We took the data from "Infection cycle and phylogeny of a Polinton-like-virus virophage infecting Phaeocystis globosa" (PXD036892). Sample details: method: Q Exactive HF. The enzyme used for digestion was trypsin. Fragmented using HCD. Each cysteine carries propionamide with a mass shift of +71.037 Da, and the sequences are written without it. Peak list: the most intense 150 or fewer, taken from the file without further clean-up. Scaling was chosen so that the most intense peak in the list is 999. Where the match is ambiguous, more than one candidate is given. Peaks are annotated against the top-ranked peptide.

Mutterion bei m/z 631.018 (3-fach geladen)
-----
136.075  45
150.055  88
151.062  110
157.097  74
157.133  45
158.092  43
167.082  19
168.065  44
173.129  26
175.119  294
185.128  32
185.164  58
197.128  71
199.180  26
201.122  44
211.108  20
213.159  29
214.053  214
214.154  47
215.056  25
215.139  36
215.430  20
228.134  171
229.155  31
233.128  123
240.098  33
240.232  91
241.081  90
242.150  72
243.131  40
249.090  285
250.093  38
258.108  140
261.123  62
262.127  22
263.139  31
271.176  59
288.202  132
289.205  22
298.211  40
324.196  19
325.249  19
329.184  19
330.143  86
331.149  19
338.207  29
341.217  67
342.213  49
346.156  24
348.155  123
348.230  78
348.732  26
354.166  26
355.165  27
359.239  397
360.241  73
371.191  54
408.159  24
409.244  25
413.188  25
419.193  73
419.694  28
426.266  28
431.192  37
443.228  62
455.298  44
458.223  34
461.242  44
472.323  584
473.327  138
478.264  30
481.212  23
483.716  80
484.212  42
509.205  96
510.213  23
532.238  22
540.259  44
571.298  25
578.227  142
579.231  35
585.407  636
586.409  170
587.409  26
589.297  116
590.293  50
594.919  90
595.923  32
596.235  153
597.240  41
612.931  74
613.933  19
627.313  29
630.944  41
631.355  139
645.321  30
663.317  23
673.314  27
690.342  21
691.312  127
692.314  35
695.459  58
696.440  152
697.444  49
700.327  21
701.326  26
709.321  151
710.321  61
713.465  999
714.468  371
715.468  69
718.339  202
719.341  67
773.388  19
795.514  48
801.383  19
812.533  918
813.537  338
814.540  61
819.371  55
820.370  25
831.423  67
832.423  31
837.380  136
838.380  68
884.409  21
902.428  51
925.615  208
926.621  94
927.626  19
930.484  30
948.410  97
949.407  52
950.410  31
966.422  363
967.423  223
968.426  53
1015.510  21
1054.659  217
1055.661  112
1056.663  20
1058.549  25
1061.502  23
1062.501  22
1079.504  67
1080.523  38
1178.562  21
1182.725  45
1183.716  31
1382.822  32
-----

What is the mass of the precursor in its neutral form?
The neutral mass is 1890.032 Da, from (m/z − 1.00728) × 3.

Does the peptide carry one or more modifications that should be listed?
Yes. Present: oxidation on M2.

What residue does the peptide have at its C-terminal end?
That is arginine (R).

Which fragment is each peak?
mz,ion
175.119,y1 +R
288.202,y2 +I
359.239,y3 +A
472.323,y4 +L
585.407,y5 +I
713.465,y6 +Q
812.533,y7 +V
925.615,y8 +I
1054.659,y9 +E
1182.725,y10 +Q
1382.822,y12 +SL
249.090,b2 +TM(+15.99)
509.205,b4 +PY
596.235,b5 +S
709.321,b6 +L
837.380,b7 +Q
966.422,b8 +E
1079.504,b9 +I
158.092,y1-NH3
271.176,y2-NH3
342.213,y3-NH3
455.298,y4-NH3
696.440,y6-NH3
795.514,y7-NH3
532.238,b5-CH4SO
578.227,b5-H2O
645.321,b6-CH4SO
691.312,b6-H2O
819.371,b7-H2O
902.428,b8-CH4SO
948.410,b8-H2O
1015.510,b9-CH4SO
1061.502,b9-H2O
481.212,a4
157.133,internal-LA-CO
173.129,internal-SL-CO
185.128,internal-LA
185.164,internal-IV-CO
201.122,internal-SL
213.159,internal-IV
214.154,internal-LQ-CO
215.139,internal-EI-CO
228.134,internal-VQ
233.128,internal-PY-CO
240.098,internal-QE-H2O
242.150,internal-LQ
243.131,internal-EI
258.108,internal-QE
261.123,internal-PY
298.211,internal-ILA
329.184,internal-SLQ
330.143,internal-PYS-H2O
341.217,internal-IVQ
348.155,internal-PYS
371.191,internal-LQE
408.159,internal-M(+15.99)PY
458.223,internal-SLQE
589.297,internal-PYSLQ
718.339,internal-PYSLQE
136.075,Y immonium
250.093,b2 isotope
262.127,internal-PY isotope
289.205,y2 isotope
331.149,internal-PYS-H2O isotope
360.241,y3 isotope
473.327,y4 isotope
510.213,b4 isotope
579.231,b5-H2O isotope
586.409,y5 isotope
587.409,y5 2nd isotope
597.240,b5 isotope
692.314,b6-H2O isotope
697.444,y6-NH3 isotope
710.321,b6 isotope
714.468,y6 isotope
715.468,y6 2nd isotope
719.341,internal-PYSLQE isotope
813.537,y7 isotope
814.540,y7 2nd isotope
820.370,b7-H2O isotope
838.380,b7 isotope
926.621,y8 isotope
927.626,y8 2nd isotope
949.407,b8-H2O isotope
950.410,b8-H2O 2nd isotope
967.423,b8 isotope
968.426,b8 2nd isotope
1055.661,y9 isotope
1056.663,y9 2nd isotope
1062.501,b9-H2O isotope

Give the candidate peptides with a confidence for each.
TM(+15.99)PYSLQEIVQILAIR - very high

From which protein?
RuvB-like helicase (PANT1444_LOCUS12995, A0A7S0HSJ1, Phaeocystis antarctica), residues 82 to 97.

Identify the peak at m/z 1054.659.
The peak at m/z 1054.659 belongs to y9, i.e. the last 9 residues (EIVQILAIR), charge 1+.